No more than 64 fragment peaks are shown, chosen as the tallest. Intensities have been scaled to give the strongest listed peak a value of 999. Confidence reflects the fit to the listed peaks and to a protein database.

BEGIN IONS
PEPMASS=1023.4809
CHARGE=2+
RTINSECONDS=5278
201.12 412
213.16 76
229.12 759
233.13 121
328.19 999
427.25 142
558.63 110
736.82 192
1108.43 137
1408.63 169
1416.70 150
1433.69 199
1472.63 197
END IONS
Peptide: DLVVFPYGEEGNM[Oxidation]VDFAK (toss-up)
Measured neutral mass: 2044.947 Da
Annotation:
y13	1472.63
y13++	736.82
b2	229.12
b3	328.19
b4	427.25
y13-CH4SO	1408.63
a2	201.12
internal-LV	213.16

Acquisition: The sample was obtained from Phaeocystis antarctica. Digestion: trypsin. MS/MS acquired on Q Exactive.